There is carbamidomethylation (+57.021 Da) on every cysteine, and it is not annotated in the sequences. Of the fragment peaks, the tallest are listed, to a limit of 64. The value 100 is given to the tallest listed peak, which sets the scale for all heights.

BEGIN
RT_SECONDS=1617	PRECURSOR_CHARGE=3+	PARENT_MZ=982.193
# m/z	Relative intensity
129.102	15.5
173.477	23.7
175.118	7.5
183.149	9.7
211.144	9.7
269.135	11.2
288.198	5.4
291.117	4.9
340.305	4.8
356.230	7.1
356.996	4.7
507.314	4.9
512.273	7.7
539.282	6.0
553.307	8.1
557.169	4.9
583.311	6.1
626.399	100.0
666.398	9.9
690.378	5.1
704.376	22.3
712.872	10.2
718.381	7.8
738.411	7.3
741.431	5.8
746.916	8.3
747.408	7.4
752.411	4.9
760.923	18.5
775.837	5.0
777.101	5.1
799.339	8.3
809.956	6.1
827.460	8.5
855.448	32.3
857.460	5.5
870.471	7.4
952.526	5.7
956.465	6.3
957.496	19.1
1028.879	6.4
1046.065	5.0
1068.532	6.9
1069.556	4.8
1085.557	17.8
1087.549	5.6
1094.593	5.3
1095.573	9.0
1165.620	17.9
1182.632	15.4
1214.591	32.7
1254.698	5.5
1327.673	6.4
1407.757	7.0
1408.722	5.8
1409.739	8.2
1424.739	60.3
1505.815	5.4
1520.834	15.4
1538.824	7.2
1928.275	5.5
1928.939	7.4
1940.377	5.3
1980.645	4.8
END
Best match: KVQFSQHPAAAK(gg)LPLEQSEDPAGLIR
Reliability: firm
Could also be: none close
Mods: a diglycine remnant of ubiquitin on K12; Formula: C130H210N38O40; Theoretical neutral mass: 2943.5567 Da; Intensity explained: 66%; Bonds covered: 18 of 25; From protein: Peptide-N(4)-(N-acetyl-beta-glucosaminyl)asparagine amidase (Ngly1, Q9JI78); Location: 119-144; Taxon: Mus musculus; Neutral mass: 2943.557 Da
Annotation:
y(1)	175.12
b(2)-17	211.14
y(2)	288.20
b(3)	356.23
b(9)(2+)	512.27
b(10)-17(2+)	539.28
internal PAAAK(gg)	553.31
b(11)(2+)	583.31
y(6)	626.40
internal PAAAK(gg)L	666.40
b(12)(2+)	704.38
y(13)(2+)	712.87
b(6)	718.38
y(7)	741.43
b(13)-17(2+)	752.41
b(13)(2+)	760.92
b(7)	855.45
b(15)-17(2+)	857.46
y(8)	870.47
y(17)-18(2+)	952.53
y(9)	957.50
y(10)-17	1068.53
y(10)	1085.56
b(10)	1094.59
b(11)	1165.62
y(11)	1214.59
y(12)	1327.67
b(12)	1407.76
y(25)(2+)	1408.72
y(13)	1424.74
b(13)	1520.83

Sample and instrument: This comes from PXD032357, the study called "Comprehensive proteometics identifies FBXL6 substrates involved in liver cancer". The origin of the sample is Mus musculus. Experimental condition: material: liver tissue; health: hepatocellular carcinoma. Enzymatic digestion was performed using trypsin. How were the spectra acquired? On Orbitrap Fusion, using HCD.